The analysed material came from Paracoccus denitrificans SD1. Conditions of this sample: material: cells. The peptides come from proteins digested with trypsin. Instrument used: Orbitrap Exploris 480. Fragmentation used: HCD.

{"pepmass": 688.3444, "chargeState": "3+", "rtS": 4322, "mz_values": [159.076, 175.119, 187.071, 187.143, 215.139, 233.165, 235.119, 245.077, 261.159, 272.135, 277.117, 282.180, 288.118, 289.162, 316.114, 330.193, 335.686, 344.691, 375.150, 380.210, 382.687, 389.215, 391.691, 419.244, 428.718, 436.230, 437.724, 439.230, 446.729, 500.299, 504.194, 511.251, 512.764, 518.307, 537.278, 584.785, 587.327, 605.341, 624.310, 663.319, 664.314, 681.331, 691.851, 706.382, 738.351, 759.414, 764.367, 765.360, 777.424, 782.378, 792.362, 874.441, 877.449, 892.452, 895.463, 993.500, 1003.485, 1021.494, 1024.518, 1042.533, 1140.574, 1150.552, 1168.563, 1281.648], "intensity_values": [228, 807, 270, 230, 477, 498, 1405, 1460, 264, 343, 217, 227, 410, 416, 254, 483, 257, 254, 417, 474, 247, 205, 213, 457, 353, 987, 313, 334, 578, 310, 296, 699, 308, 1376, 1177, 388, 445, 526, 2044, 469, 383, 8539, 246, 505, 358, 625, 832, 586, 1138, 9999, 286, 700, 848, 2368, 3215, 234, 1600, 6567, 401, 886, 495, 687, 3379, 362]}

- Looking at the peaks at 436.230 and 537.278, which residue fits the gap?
  gap=101.048; residue=threonine (T); residue mass=101.048

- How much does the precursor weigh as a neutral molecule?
  The expression (m/z − 1.00728) × 3 evaluates to 2062.011 Da.

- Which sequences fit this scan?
  HPLAVSTADEFLTGSTFNR - high

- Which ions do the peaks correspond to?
  159.076 [int. TG] | 175.119 [y1+] | 187.071 [int. AD] | 187.143 [int. LT-CO] | 215.139 [int. LT] | 233.165 [int. FL-CO] | 235.119 [b2+] | 245.077 [int. DE] | 261.159 [int. FL] | 272.135 [y2-NH3+] | 277.117 [int. EF] | 282.180 [int. PLA] | 288.118 [int. TAD] | 289.162 [y2+] | 316.114 [int. ADE] | 330.193 [b3-H2O+] | 344.691 [b7-H2O++] | 375.150 [int. STAD] | 380.210 [b8-H2O++] | 382.687 [y7-H2O++] | 389.215 [b8++] | 391.691 [y7++] | 419.244 [b4+] | 436.230 [y3+] | 437.724 [b9-H2O++] | 439.230 [y8-H2O++] | 446.729 [b9++] | 500.299 [b5-H2O+] | 511.251 [b10++] | 512.764 [y9-H2O++] | 518.307 [b5+] | 537.278 [y4+] | 584.785 [b11++] | 587.327 [b6-H2O+] | 605.341 [b6+] | 624.310 [y5+] | 663.319 [y6-H2O+] | 681.331 [y6+] | 691.851 [b13++] | 706.382 [b7+] | 759.414 [b8-H2O+] | 764.367 [y7-H2O+] | 777.424 [b8+] | 782.378 [y7+] | 874.441 [b9-H2O+] | 877.449 [y8-H2O+] | 892.452 [b9+] | 895.463 [y8+] | 993.500 [a10+] | 1003.485 [b10-H2O+] | 1021.494 [b10+] | 1024.518 [y9-H2O+] | 1042.533 [y9+] | 1140.574 [a11+] | 1150.552 [b11-H2O+] | 1168.563 [b11+] | 1281.648 [b12+]

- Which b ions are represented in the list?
  b2, b4, b5, b6, b7, b8, b9, b10, b11, b12 and b13.

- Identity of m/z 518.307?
  That peak, m/z 518.307, is b5+: the first 5 residues (HPLAV), charge 1+.

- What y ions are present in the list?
  y1, y2, y3, y4, y5, y6, y7, y8 and y9.

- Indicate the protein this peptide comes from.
  2-oxoglutarate dehydrogenase E1 component (Pden_0555, A1AZH3), residues 826 to 844.